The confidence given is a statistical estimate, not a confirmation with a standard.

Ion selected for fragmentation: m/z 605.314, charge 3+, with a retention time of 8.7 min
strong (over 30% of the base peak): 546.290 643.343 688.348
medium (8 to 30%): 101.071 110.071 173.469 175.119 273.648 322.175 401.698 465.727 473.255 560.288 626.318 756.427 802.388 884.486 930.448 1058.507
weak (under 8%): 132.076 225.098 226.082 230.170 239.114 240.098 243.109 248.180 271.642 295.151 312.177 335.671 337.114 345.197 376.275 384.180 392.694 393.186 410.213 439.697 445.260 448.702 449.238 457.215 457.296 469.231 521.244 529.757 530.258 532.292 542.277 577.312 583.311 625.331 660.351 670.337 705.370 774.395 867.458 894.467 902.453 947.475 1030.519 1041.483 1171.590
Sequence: (+229.16)-DQSQNQQLPPHHR, 0.99
Monoisotopic mass: 1812.9182 Da; Intensity explained: 75%; Bonds covered: 12 of 12; Species: Chaetomium thermophilum
Peaks accounted for: imm(Q) = 101.07, imm(H) = 110.07, y1 = 175.12, tag ion = 230.17, internal QN = 243.11, y4 2+ = 273.65, y2-NH3 = 295.15, y2 = 312.18, y5 2+ = 322.18, b1 = 345.20, a2 = 445.26, y3 = 449.24, internal PPHH = 469.23, b2 = 473.26, a3 = 532.29, b3-H2O = 542.28, y4 = 546.29, b3 = 560.29, y5-NH3 = 626.32, y5 = 643.34, a4 = 660.35, b4-H2O = 670.34, b4 = 688.35, y6 = 756.43, a5 = 774.40, b5 = 802.39, y7-NH3 = 867.46, y7 = 884.49, a6 = 902.45, b6 = 930.45, a7 = 1030.52, b7-NH3 = 1041.48, b7 = 1058.51, b8 = 1171.59

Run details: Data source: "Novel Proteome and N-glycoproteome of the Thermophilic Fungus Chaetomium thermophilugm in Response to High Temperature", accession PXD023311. The biological source of the sample is Thermochaetoides thermophila. Conditions of this sample: strain: CGMCC 3.17990; material: mycelium; medium: CCM medium; time: 3 days growth; temperature: 30, 50 and 55 °C mixed in one TMT set; fraction: 4. Digestion enzyme: trypsin. The instrument in this experiment was Q Exactive Plus; ions were fragmented by HCD.